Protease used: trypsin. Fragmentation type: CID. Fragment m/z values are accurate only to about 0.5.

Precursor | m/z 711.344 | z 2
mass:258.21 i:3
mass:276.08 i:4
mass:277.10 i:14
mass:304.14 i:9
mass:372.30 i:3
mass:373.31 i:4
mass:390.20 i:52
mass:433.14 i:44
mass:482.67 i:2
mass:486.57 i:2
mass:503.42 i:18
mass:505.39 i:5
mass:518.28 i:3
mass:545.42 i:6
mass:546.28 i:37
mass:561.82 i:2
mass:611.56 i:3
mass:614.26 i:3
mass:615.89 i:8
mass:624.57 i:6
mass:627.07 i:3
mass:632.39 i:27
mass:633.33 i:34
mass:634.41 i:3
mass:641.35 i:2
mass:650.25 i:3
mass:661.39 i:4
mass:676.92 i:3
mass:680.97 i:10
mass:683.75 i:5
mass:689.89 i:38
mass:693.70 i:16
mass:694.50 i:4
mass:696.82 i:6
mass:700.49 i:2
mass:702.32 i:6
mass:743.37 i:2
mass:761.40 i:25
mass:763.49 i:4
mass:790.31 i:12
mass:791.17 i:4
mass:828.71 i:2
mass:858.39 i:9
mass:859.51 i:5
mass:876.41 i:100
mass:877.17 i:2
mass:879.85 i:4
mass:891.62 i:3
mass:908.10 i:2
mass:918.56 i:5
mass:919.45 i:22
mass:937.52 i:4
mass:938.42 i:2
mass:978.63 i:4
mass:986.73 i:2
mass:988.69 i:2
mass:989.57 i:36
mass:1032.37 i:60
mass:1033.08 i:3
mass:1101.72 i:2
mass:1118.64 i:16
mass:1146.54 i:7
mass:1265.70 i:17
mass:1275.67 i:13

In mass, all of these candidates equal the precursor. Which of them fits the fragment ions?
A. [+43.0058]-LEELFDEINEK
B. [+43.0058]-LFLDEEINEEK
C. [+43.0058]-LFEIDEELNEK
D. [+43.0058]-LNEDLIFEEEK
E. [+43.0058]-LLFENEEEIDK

Final answer: C, [+43.0058]-LFEIDEELNEK. Matched b and y fragment ions: 11 for A, 12 for B, 19 for C, 6 for D and 7 for E.

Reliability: 0.90
Peak annotations:
y3	390.20
y4	503.42
y5	632.39
y6	761.40
y7	876.41
y8	989.57
y9	1118.64
y10	1265.70
y10^2+	633.33
b2	304.14
b3	433.14
b4	546.28
b5	661.39
b6	790.31
b7	919.45
b8	1032.37
b9	1146.54
b10	1275.67
y2-H2O	258.21
y5-H2O	614.26
y6-H2O	743.37
y7-H2O	858.39
a4	518.28
prec-H2O^2+	702.32
b6 isotope	791.17